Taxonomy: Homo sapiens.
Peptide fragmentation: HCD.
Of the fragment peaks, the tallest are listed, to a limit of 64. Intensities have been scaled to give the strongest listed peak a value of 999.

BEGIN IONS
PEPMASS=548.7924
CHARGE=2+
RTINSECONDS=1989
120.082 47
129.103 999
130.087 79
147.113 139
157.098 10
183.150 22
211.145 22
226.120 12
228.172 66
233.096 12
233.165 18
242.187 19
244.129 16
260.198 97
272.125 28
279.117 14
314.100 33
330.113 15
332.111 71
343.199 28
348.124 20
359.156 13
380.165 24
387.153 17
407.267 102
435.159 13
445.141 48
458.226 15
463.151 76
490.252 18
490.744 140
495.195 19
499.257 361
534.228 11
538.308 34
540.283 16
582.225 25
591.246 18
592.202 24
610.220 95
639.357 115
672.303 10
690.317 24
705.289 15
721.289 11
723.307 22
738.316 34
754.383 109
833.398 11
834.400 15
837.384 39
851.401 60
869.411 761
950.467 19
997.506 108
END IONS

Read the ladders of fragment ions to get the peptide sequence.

With a charge of 2+, the precursor at m/z 548.7924 amounts to 1095.570 Da as a neutral molecule.

y series, C-terminal residue first, counted from water plus a proton (19.018):
y1 147.113: +128.095 = K
y2 260.198: +113.085 = L/I
y3 407.267: +147.069 = F
y4 538.308: +131.041 = M
y5 639.357: +101.049 = T
y6 754.383: +115.026 = D
y7 869.411: +115.028 = D
y8 997.506: +128.095 = K
The whole peptide (MH+) lies 99.07 above the last y ion, matching V

b fragments, read from the N-terminus, starting with one proton (1.007):
b2 228.172: +227.165 = a gap that fits K + V (order open)
b3 343.199: +115.027 = D
b4 458.226: +115.027 = D
b6 690.317: +232.091 = a gap that fits M + T (order open)
b7 837.384: +147.067 = F
b8 950.467: +113.083 = L/I
MH+ minus water minus the last b ion: 128.10 = K

Result: VKDDTMFLK, 1095.563 Da (calculated). These steps cannot tell L from I.

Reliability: 99%
Peak annotations:
120.082 → F immonium
129.103 → y1-H2O
130.087 → y1-NH3
147.113 → y1
211.145 → b2-NH3
228.172 → b2
233.096 → int. TM
242.187 → y2-H2O
244.129 → int. KD
260.198 → y2
279.117 → int. MF
314.100 → int. DDT-H2O
330.113 → int. DTM-H2O
332.111 → int. DDT
343.199 → b3
348.124 → int. DTM
359.156 → int. KDD
380.165 → int. TMF
407.267 → y3
458.226 → b4
463.151 → int. DDTM
490.252 → y8-H2O++
490.744 → y8-NH3++
495.195 → int. DTMF
499.257 → y8++
538.308 → y4
540.283 → parent-NH3++
639.357 → y5
672.303 → b6-H2O
690.317 → b6
754.383 → y6
837.384 → b7
851.401 → y7-H2O
869.411 → y7
950.467 → b8
997.506 → y8